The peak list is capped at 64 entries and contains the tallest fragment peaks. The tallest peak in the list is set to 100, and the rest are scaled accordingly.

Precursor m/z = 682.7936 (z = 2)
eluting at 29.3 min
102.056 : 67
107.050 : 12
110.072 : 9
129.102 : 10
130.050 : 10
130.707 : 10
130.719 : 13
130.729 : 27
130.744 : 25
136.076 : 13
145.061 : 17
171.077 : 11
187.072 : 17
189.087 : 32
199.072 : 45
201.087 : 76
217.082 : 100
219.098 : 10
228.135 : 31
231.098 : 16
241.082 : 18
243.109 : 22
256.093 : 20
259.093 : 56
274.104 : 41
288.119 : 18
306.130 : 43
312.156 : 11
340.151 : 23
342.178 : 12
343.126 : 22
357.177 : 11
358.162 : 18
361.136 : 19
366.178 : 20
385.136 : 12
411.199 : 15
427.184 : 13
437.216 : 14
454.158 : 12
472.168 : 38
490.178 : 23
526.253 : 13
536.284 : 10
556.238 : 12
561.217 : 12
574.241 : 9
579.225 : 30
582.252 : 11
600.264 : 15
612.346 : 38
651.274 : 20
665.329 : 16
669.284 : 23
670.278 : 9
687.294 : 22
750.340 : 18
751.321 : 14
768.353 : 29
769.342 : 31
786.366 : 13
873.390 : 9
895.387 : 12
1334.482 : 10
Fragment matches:
| m/z | ion |
|---|---|
| 219.10 | y2 |
| 306.13 | y3 |
| 579.23 | y6 |
| 259.09 | b2 |
| 358.16 | b3 |
| 600.26 | b5 |
| 687.29 | b6 |
| 786.37 | b7 |
| 873.39 | b8 |
| 201.09 | y2-H2O |
| 288.12 | y3-H2O |
| 561.22 | y6-H2O |
| 241.08 | b2-H2O |
| 340.15 | b3-H2O |
| 582.25 | b5-H2O |
| 669.28 | b6-H2O |
| 768.35 | b7-H2O |
| 769.34 | b7-NH3 |
| 102.06 | a1 |
| 231.10 | a2 |
| 256.09 | SGE-H2O internal |
| 274.10 | SGE internal |
| 342.18 | VQN internal |
| 357.18 | EVQ internal |
| 361.14 | SGES internal |
Best hit: EEVQNSVSGESEA
Confidence: almost certain, 99%
Formula: C53H85N15O27
Monoisotopic mass: 1363.5739 Da
Share of listed intensity explained: 46%
Cleavages seen: 8 of 12

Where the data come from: The sample derives from Homo sapiens. Conditions of this sample: strain: Fibro-iPSC; material: cells; treatment: untreated; extract: MHC class I immunoprecipitation (W6/32). No protease was added before measurement. Instrument: Q Exactive HF.